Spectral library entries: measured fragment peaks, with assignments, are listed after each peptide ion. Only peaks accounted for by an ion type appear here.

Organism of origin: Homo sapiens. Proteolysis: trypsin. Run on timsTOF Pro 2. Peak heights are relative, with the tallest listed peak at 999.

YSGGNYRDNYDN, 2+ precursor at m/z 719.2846
223.107 72 a2
411.154 66 y3
479.187 60 b5
629.235 85 y11-NH3(2+)
796.323 96 y6
798.348 205 b7
941.387 74 y7-H2O
959.377 176 y7
1010.392 153 b9-NH3
1027.418 197 b9
1055.409 127 y8-H2O
1056.405 232 y8-NH3
1073.420 77 y8
1130.437 43 y9
1162.490 111 a10
1170.455 197 y10-NH3
1173.459 73 b10-NH3
1187.469 797 y10
1190.485 259 b10
1257.487 42 y11-NH3
1258.490 52 y11-NH3 M+1
1274.507 253 y11
1305.510 857 b11
1437.556 999 precursor
Certainty: secure

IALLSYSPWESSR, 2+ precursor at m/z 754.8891
664.302 163 y5
761.358 333 y6
848.385 714 y7
1011.440 707 y8
1013.561 203 b9-H2O
1098.466 999 y9
1211.566 377 y10
Certainty: secure